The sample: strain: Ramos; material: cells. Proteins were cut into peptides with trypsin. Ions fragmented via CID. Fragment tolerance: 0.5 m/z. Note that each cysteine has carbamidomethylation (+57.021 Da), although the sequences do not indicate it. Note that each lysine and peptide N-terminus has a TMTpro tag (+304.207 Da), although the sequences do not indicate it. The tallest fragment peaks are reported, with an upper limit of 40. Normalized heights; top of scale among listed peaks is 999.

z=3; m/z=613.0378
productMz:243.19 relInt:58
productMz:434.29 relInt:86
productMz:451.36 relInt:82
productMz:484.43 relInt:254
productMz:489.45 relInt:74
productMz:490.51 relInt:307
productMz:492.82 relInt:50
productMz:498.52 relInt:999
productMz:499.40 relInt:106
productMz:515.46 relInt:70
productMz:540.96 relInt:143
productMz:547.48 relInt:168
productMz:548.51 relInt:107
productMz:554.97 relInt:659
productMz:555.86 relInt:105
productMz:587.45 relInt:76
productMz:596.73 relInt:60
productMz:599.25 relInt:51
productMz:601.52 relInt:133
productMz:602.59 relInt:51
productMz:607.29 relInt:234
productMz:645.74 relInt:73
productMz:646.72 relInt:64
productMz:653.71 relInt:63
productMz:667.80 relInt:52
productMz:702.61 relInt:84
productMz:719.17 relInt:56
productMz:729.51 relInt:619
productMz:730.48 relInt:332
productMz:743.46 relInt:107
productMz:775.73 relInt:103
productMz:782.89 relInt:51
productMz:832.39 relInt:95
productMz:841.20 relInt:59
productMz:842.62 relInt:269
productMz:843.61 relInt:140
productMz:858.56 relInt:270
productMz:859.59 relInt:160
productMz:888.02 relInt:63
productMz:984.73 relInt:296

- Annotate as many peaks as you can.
  434.29 (b1) | 489.45 (b6-H2O(2+)) | 490.51 (y8(2+)) | 498.52 (b6(2+)) | 515.46 (y4) | 547.48 (b2) | 554.97 (b7(2+)) | 607.29 (p-H2O(3+)) | 702.61 (y12(2+)) | 719.17 (b10(2+)) | 729.51 (y6) | 730.48 (y6+i) | 743.46 (b4) | 775.73 (b11(2+)) | 832.39 (b12(2+)) | 842.62 (y7) | 843.61 (y7+i) | 858.56 (b5) | 859.59 (b5+i)

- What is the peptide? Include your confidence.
  EIPVDHLITNIIR
Conf.: high